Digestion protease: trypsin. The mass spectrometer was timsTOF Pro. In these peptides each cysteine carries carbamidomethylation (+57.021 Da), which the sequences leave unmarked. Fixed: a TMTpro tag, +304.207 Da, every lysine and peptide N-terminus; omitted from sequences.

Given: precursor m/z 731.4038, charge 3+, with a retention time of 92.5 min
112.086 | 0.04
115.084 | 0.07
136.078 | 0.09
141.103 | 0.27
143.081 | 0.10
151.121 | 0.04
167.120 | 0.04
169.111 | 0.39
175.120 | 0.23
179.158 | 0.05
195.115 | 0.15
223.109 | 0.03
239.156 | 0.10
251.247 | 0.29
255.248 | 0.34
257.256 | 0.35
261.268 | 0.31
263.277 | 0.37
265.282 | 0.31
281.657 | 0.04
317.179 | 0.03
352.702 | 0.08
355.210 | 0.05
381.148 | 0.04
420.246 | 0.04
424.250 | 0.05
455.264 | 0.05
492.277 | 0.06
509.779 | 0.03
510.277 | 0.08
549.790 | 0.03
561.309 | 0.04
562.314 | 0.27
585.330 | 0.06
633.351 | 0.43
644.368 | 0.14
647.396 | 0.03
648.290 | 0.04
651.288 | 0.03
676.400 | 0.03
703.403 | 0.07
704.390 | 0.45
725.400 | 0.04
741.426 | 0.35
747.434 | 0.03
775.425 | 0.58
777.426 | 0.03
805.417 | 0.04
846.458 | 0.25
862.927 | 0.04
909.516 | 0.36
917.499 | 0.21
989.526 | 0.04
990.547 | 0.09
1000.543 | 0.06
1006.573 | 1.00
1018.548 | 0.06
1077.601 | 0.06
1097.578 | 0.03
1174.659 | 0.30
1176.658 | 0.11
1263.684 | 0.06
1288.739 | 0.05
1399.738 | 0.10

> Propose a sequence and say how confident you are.
DAAAAAAATPAPPAPPVSSVR [high]

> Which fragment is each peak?
1006.573	y10
775.425	b6
704.390	b5
633.351	b4
909.516	y9
741.426	y7
1174.659	y12
562.314	b3
846.458	b7
175.120	y1
917.499	b8
644.368	y6
143.081	AA internal
990.547	a9
1077.601	y11
1018.548	b9
1000.543	b9-H2O
455.264	y9++
420.246	b1
112.086	imm. R-NH3
989.526	y10-NH3
725.400	prec-H2O+++
747.434	a6
1097.578	b10-H2O

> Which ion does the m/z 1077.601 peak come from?
m/z 1077.601: y11, the last 11 residues (APPAPPVSSVR), charge 1+.

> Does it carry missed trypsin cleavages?
No.

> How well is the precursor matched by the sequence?
A theoretical m/z of 731.4047 puts the error at -1.2 ppm.

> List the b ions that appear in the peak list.
b1, b3, b4, b5, b6, b7, b8 and b9.